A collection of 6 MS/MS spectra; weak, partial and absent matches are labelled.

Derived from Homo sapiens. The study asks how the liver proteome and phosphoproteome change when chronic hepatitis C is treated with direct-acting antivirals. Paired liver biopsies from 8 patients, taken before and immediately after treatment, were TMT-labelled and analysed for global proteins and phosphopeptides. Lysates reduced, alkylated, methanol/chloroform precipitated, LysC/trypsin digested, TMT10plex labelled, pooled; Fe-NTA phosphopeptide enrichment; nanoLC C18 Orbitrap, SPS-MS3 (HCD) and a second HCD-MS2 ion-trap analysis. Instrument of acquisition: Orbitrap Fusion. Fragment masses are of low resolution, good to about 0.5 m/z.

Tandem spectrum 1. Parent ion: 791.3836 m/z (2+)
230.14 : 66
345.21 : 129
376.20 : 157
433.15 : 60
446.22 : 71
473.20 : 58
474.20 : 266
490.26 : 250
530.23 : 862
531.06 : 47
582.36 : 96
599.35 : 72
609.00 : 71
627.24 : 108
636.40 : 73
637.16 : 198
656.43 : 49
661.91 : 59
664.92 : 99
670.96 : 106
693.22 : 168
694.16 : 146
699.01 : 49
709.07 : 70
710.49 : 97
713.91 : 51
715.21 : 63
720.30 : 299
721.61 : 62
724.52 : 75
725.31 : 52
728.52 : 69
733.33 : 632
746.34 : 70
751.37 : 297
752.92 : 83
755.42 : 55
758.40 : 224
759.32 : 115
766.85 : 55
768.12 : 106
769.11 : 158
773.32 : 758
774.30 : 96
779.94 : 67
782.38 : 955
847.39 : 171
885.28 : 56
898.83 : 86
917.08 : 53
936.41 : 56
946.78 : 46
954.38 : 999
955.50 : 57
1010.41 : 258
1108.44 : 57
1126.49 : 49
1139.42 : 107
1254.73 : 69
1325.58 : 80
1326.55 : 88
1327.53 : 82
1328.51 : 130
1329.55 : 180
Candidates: {"(+229.16)-DEYTFS(+79.97)PGK(+229.16)": "99%"}
Calculated monoisotopic mass: 1580.7529 Da; Bond coverage: 7 of 8; Protein: DNA topoisomerase 2-beta (TOP2B, Q02880); Position in protein: 1419-1427
Annotation:
230.14 : 66 = unknown
345.21 : 129 = b1
376.20 : 157 = y1
433.15 : 60 = y2
446.22 : 71 = a2
473.20 : 58 = y6++
474.20 : 266 = b2
490.26 : 250 = unknown
530.23 : 862 = y3
531.06 : 47 = y3 M+1
582.36 : 96 = unknown
599.35 : 72 = y4-H3PO4
609.00 : 71 = unknown
627.24 : 108 = unknown
636.40 : 73 = unknown
637.16 : 198 = b3
656.43 : 49 = unknown
661.91 : 59 = unknown
664.92 : 99 = unknown
670.96 : 106 = unknown
693.22 : 168 = unknown
694.16 : 146 = unknown
699.01 : 49 = unknown
709.07 : 70 = unknown
710.49 : 97 = unknown
713.91 : 51 = unknown
715.21 : 63 = unknown
720.30 : 299 = b4-H2O
721.61 : 62 = unknown
724.52 : 75 = unknown
725.31 : 52 = unknown
728.52 : 69 = unknown
733.33 : 632 = unknown
746.34 : 70 = y5-H3PO4
751.37 : 297 = unknown
752.92 : 83 = unknown
755.42 : 55 = unknown
758.40 : 224 = unknown
759.32 : 115 = unknown
766.85 : 55 = unknown
768.12 : 106 = unknown
769.11 : 158 = unknown
773.32 : 758 = unknown
774.30 : 96 = unknown
779.94 : 67 = unknown
782.38 : 955 = precursor-H2O++
847.39 : 171 = y6-H3PO4
885.28 : 56 = b5
898.83 : 86 = unknown
917.08 : 53 = unknown
936.41 : 56 = unknown
946.78 : 46 = unknown
954.38 : 999 = b6-H3PO4
955.50 : 57 = b6-H3PO4 M+1
1010.41 : 258 = y7-H3PO4
1108.44 : 57 = unknown
1126.49 : 49 = unknown
1139.42 : 107 = y8-H3PO4
1254.73 : 69 = unknown
1325.58 : 80 = unknown
1326.55 : 88 = unknown
1327.53 : 82 = unknown
1328.51 : 130 = unknown
1329.55 : 180 = unknown

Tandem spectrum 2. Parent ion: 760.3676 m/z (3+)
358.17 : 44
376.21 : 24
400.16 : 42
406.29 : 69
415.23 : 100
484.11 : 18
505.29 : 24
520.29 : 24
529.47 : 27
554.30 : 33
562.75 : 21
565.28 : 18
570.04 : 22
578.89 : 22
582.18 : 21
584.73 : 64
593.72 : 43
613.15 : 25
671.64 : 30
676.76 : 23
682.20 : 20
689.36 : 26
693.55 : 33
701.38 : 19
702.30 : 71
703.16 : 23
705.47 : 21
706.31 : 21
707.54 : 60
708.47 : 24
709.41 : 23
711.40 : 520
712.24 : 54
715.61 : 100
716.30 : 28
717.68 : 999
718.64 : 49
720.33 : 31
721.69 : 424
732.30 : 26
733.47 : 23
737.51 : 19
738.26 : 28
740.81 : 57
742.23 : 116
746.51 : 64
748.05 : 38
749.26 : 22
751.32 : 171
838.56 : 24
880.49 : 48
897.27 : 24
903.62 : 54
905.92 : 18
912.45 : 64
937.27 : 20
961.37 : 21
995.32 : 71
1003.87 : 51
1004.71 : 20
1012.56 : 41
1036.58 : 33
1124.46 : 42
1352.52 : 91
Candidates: {"(+229.16)-QPVYYDELDAASSS(+79.97)LRR": "35%", "(+229.16)-QPVYYDELDAAS(+79.97)SSLRR": "35%", "(+229.16)-QPVYYDELDAASS(+79.97)SLRR": "30%"}
Too few site-determining ions to place the modification firmly.
Protein: Pleckstrin homology domain-containing family A member 6 (PLEKHA6, Q9Y2H5); Position in protein: 430-446
Annotation for the first candidate:
358.17 : 44 = b1
376.21 : 24 = unknown
400.16 : 42 = unknown
406.29 : 69 = unknown
415.23 : 100 = y8-H3PO4++
484.11 : 18 = unknown
505.29 : 24 = unknown
520.29 : 24 = unknown
529.47 : 27 = y10-H3PO4++
554.30 : 33 = b3
562.75 : 21 = unknown
565.28 : 18 = unknown
570.04 : 22 = unknown
578.89 : 22 = unknown
582.18 : 21 = unknown
584.73 : 64 = unknown
593.72 : 43 = y11-H3PO4++
613.15 : 25 = unknown
671.64 : 30 = unknown
676.76 : 23 = b9++
682.20 : 20 = unknown
689.36 : 26 = unknown
693.55 : 33 = unknown
701.38 : 19 = unknown
702.30 : 71 = unknown
703.16 : 23 = unknown
705.47 : 21 = unknown
706.31 : 21 = unknown
707.54 : 60 = unknown
708.47 : 24 = unknown
709.41 : 23 = unknown
711.40 : 520 = unknown
712.24 : 54 = unknown
715.61 : 100 = unknown
716.30 : 28 = unknown
717.68 : 999 = b4
718.64 : 49 = b4 M+1
720.33 : 31 = unknown
721.69 : 424 = unknown
732.30 : 26 = unknown
733.47 : 23 = unknown
737.51 : 19 = unknown
738.26 : 28 = unknown
740.81 : 57 = unknown
742.23 : 116 = unknown
746.51 : 64 = unknown
748.05 : 38 = unknown
749.26 : 22 = unknown
751.32 : 171 = unknown
838.56 : 24 = unknown
880.49 : 48 = b5
897.27 : 24 = unknown
903.62 : 54 = unknown
905.92 : 18 = unknown
912.45 : 64 = y16-H3PO4++
937.27 : 20 = unknown
961.37 : 21 = y16++
995.32 : 71 = b6
1003.87 : 51 = b16-H3PO4++
1004.71 : 20 = unknown
1012.56 : 41 = unknown
1036.58 : 33 = unknown
1124.46 : 42 = b7
1352.52 : 91 = b9

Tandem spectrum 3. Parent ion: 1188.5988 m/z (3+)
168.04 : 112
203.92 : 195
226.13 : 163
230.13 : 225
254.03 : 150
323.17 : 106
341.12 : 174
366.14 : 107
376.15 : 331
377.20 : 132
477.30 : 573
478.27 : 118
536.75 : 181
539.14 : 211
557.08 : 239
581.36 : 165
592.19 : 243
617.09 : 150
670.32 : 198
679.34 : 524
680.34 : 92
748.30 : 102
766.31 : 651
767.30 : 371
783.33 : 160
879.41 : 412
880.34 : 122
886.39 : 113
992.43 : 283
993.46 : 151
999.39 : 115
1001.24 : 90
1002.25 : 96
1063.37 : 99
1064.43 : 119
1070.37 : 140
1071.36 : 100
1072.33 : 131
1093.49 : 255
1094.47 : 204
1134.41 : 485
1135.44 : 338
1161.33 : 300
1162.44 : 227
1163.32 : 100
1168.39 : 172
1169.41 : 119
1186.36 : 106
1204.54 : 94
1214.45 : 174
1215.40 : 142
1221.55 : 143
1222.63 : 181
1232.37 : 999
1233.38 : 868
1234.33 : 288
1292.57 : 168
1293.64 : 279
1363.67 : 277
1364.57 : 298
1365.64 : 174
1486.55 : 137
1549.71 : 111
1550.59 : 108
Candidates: {"(+229.16)-SM(+15.99)SET(+79.97)GTAAAPGVSSELLSVAAQTLLSSDTK(+229.16)": "70%", "(+229.16)-SM(+15.99)SETGT(+79.97)AAAPGVSSELLSVAAQTLLSSDTK(+229.16)": "15%", "(+229.16)-SM(+15.99)S(+79.97)ETGTAAAPGVSSELLSVAAQTLLSSDTK(+229.16)": "10%", "(+229.16)-S(+79.97)M(+15.99)SETGTAAAPGVSSELLSVAAQTLLSSDTK(+229.16)": "5%"}
Too few site-determining ions to place the modification firmly.
Protein: Protein capicua homolog (CIC, Q96RK0); Position in protein: 1208-1238
Annotation for the first candidate:
168.04 : 112 = unknown
203.92 : 195 = unknown
226.13 : 163 = unknown
230.13 : 225 = unknown
254.03 : 150 = unknown
323.17 : 106 = unknown
341.12 : 174 = unknown
366.14 : 107 = unknown
376.15 : 331 = y1
377.20 : 132 = unknown
477.30 : 573 = y2
478.27 : 118 = y2 M+1
536.75 : 181 = unknown
539.14 : 211 = unknown
557.08 : 239 = unknown
581.36 : 165 = unknown
592.19 : 243 = y3
617.09 : 150 = unknown
670.32 : 198 = unknown
679.34 : 524 = y4
680.34 : 92 = y4 M+1
748.30 : 102 = y5-H2O
766.31 : 651 = y5
767.30 : 371 = y5 M+1
783.33 : 160 = unknown
879.41 : 412 = y6
880.34 : 122 = y6 M+1
886.39 : 113 = unknown
992.43 : 283 = y7
993.46 : 151 = y7 M+1
999.39 : 115 = unknown
1001.24 : 90 = b7-H2O
1002.25 : 96 = b19-H3PO4++ or b7-NH3
1063.37 : 99 = b9-H3PO4
1064.43 : 119 = unknown
1070.37 : 140 = unknown
1071.36 : 100 = unknown
1072.33 : 131 = b8-H2O
1093.49 : 255 = y8
1094.47 : 204 = y8 M+1
1134.41 : 485 = b10-H3PO4
1135.44 : 338 = b10-H3PO4 M+1
1161.33 : 300 = b9
1162.44 : 227 = b9 M+1
1163.32 : 100 = unknown
1168.39 : 172 = unknown
1169.41 : 119 = unknown
1186.36 : 106 = unknown
1204.54 : 94 = y9-NH3
1214.45 : 174 = b10-H2O
1215.40 : 142 = b10-H2O M+1
1221.55 : 143 = y9
1222.63 : 181 = unknown
1232.37 : 999 = b10
1233.38 : 868 = b10 M+1
1234.33 : 288 = unknown
1292.57 : 168 = y10
1293.64 : 279 = unknown
1363.67 : 277 = y11
1364.57 : 298 = unknown
1365.64 : 174 = unknown
1486.55 : 137 = b28++
1549.71 : 111 = y13
1550.59 : 108 = unknown

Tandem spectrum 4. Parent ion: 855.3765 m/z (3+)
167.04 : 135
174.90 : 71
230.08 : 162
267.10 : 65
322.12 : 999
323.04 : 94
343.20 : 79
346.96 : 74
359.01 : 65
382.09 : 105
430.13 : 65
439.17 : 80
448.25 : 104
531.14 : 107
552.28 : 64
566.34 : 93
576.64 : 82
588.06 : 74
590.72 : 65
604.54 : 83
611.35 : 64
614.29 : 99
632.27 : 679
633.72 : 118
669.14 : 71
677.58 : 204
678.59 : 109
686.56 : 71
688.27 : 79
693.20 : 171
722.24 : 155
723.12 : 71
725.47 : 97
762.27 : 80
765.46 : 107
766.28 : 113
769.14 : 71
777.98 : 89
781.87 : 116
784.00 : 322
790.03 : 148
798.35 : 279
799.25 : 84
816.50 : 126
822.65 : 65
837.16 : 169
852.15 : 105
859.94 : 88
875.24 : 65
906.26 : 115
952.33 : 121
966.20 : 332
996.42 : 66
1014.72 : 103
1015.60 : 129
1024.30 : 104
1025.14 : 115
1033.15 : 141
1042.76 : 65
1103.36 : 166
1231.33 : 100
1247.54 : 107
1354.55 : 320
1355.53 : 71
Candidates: {"(+229.16)-LSTTPSPTS(+79.97)S(+79.97)LHEDGVEDFR": "45%", "(+229.16)-LSTTPSPT(+79.97)SS(+79.97)LHEDGVEDFR": "25%", "(+229.16)-LSTTPSPT(+79.97)S(+79.97)SLHEDGVEDFR": "15%", "(+229.16)-LSTTPS(+79.97)PTSS(+79.97)LHEDGVEDFR": "10%"}
Too few site-determining ions to place the modification firmly.
Protein: TOX high mobility group box family member 4 (TOX4, O94842); Position in protein: 173-192
Annotation for the first candidate:
167.04 : 135 = unknown
174.90 : 71 = y1
230.08 : 162 = unknown
267.10 : 65 = unknown
322.12 : 999 = y2
323.04 : 94 = unknown
343.20 : 79 = b1
346.96 : 74 = unknown
359.01 : 65 = unknown
382.09 : 105 = unknown
430.13 : 65 = b2
439.17 : 80 = unknown
448.25 : 104 = unknown
531.14 : 107 = b3
552.28 : 64 = y9++
566.34 : 93 = y4
576.64 : 82 = unknown
588.06 : 74 = unknown
590.72 : 65 = unknown
604.54 : 83 = unknown
611.35 : 64 = unknown
614.29 : 99 = b4-H2O
632.27 : 679 = b4
633.72 : 118 = unknown
669.14 : 71 = unknown
677.58 : 204 = unknown
678.59 : 109 = unknown
686.56 : 71 = unknown
688.27 : 79 = unknown
693.20 : 171 = unknown
722.24 : 155 = y6
723.12 : 71 = y6 M+1
725.47 : 97 = unknown
762.27 : 80 = unknown
765.46 : 107 = unknown
766.28 : 113 = unknown
769.14 : 71 = unknown
777.98 : 89 = unknown
781.87 : 116 = unknown
784.00 : 322 = unknown
790.03 : 148 = unknown
798.35 : 279 = b6-H2O
799.25 : 84 = b6-H2O M+1
816.50 : 126 = b6
822.65 : 65 = unknown
837.16 : 169 = y7
852.15 : 105 = unknown
859.94 : 88 = unknown
875.24 : 65 = y14++
906.26 : 115 = unknown
952.33 : 121 = unknown
966.20 : 332 = y8
996.42 : 66 = b8-H2O
1014.72 : 103 = unknown
1015.60 : 129 = b17-H3PO4++
1024.30 : 104 = unknown
1025.14 : 115 = unknown
1033.15 : 141 = unknown
1042.76 : 65 = unknown
1103.36 : 166 = y9
1231.33 : 100 = unknown
1247.54 : 107 = unknown
1354.55 : 320 = unknown
1355.53 : 71 = unknown

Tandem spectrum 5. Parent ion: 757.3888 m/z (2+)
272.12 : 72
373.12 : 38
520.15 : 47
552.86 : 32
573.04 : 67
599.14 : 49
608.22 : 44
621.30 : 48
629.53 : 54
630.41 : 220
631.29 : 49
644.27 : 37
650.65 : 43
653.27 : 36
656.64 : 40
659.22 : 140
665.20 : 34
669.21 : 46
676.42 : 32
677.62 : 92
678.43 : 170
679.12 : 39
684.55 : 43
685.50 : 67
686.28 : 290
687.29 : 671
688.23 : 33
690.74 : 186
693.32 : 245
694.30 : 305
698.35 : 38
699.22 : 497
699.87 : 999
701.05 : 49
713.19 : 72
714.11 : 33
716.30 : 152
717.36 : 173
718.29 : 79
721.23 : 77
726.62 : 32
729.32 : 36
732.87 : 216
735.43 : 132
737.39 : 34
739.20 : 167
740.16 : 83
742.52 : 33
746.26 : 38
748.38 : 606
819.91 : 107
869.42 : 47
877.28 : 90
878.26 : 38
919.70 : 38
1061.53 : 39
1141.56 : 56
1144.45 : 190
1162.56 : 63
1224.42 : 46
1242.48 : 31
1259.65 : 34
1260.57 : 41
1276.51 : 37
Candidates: {"(+229.16)-ASSRS(+79.97)PVFTPR": "80%", "(+229.16)-AS(+79.97)SRSPVFTPR": "5%", "(+229.16)-ASS(+79.97)RSPVFTPR": "5%"}
Too few site-determining ions to place the modification firmly.
Annotation for the first candidate:
272.12 : 72 = y2
373.12 : 38 = y3
520.15 : 47 = unknown
552.86 : 32 = unknown
573.04 : 67 = unknown
599.14 : 49 = unknown
608.22 : 44 = unknown
621.30 : 48 = unknown
629.53 : 54 = unknown
630.41 : 220 = unknown
631.29 : 49 = unknown
644.27 : 37 = unknown
650.65 : 43 = unknown
653.27 : 36 = unknown
656.64 : 40 = unknown
659.22 : 140 = unknown
665.20 : 34 = unknown
669.21 : 46 = unknown
676.42 : 32 = unknown
677.62 : 92 = unknown
678.43 : 170 = unknown
679.12 : 39 = unknown
684.55 : 43 = unknown
685.50 : 67 = unknown
686.28 : 290 = unknown
687.29 : 671 = unknown
688.23 : 33 = unknown
690.74 : 186 = unknown
693.32 : 245 = unknown
694.30 : 305 = unknown
698.35 : 38 = y6-H2O
699.22 : 497 = unknown
699.87 : 999 = unknown
701.05 : 49 = unknown
713.19 : 72 = unknown
714.11 : 33 = unknown
716.30 : 152 = y6
717.36 : 173 = unknown
718.29 : 79 = unknown
721.23 : 77 = unknown
726.62 : 32 = unknown
729.32 : 36 = unknown
732.87 : 216 = unknown
735.43 : 132 = unknown
737.39 : 34 = unknown
739.20 : 167 = unknown
740.16 : 83 = unknown
742.52 : 33 = unknown
746.26 : 38 = unknown
748.38 : 606 = precursor-H2O++
819.91 : 107 = unknown
869.42 : 47 = unknown
877.28 : 90 = b6-H2O
878.26 : 38 = unknown
919.70 : 38 = unknown
1061.53 : 39 = unknown
1141.56 : 56 = b8
1144.45 : 190 = b9-H3PO4
1162.56 : 63 = unknown
1224.42 : 46 = unknown
1242.48 : 31 = b9
1259.65 : 34 = unknown
1260.57 : 41 = unknown
1276.51 : 37 = unknown

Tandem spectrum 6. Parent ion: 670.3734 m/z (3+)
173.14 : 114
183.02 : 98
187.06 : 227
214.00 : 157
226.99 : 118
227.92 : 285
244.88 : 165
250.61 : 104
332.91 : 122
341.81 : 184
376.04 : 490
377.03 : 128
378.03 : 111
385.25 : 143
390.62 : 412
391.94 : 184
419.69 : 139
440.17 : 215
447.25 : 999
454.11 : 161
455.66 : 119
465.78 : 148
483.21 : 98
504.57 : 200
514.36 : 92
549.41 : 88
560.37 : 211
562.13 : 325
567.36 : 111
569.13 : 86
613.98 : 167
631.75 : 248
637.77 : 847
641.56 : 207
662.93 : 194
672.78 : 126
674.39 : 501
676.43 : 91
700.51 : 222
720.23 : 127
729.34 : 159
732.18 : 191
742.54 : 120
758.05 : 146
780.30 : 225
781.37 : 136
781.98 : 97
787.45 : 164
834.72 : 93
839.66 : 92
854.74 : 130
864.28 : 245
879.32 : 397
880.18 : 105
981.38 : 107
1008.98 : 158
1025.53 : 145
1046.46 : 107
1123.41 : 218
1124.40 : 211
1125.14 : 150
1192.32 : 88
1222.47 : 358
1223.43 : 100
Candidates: {"(+229.16)-VAT(+79.97)QAVEDVLNIAK(+229.16)": "99%"}
Calculated monoisotopic mass: 2008.1012 Da; Bond coverage: 9 of 13; Protein: NAD kinase 2, mitochondrial (NADK2, Q4G0N4); Position in protein: 326-339
Annotation:
173.14 : 114 = unknown
183.02 : 98 = unknown
187.06 : 227 = unknown
214.00 : 157 = unknown
226.99 : 118 = unknown
227.92 : 285 = unknown
244.88 : 165 = unknown
250.61 : 104 = unknown
332.91 : 122 = unknown
341.81 : 184 = unknown
376.04 : 490 = y1
377.03 : 128 = y1 M+1
378.03 : 111 = unknown
385.25 : 143 = unknown
390.62 : 412 = b5++
391.94 : 184 = unknown
419.69 : 139 = unknown
440.17 : 215 = unknown
447.25 : 999 = y2
454.11 : 161 = unknown
455.66 : 119 = b7-H3PO4++
465.78 : 148 = unknown
483.21 : 98 = b3-H3PO4
504.57 : 200 = b7++
514.36 : 92 = unknown
549.41 : 88 = unknown
560.37 : 211 = y3
562.13 : 325 = b8++
567.36 : 111 = unknown
569.13 : 86 = unknown
613.98 : 167 = unknown
631.75 : 248 = unknown
637.77 : 847 = precursor-H3PO4+++
641.56 : 207 = unknown
662.93 : 194 = unknown
672.78 : 126 = unknown
674.39 : 501 = y4
676.43 : 91 = b11-H3PO4++
700.51 : 222 = unknown
720.23 : 127 = unknown
729.34 : 159 = unknown
732.18 : 191 = unknown
742.54 : 120 = unknown
758.05 : 146 = unknown
780.30 : 225 = b5
781.37 : 136 = unknown
781.98 : 97 = b12++
787.45 : 164 = y5
834.72 : 93 = unknown
839.66 : 92 = unknown
854.74 : 130 = unknown
864.28 : 245 = unknown
879.32 : 397 = b6
880.18 : 105 = b6 M+1
981.38 : 107 = unknown
1008.98 : 158 = unknown
1025.53 : 145 = unknown
1046.46 : 107 = unknown
1123.41 : 218 = b8
1124.40 : 211 = unknown
1125.14 : 150 = unknown
1192.32 : 88 = unknown
1222.47 : 358 = b9
1223.43 : 100 = b9 M+1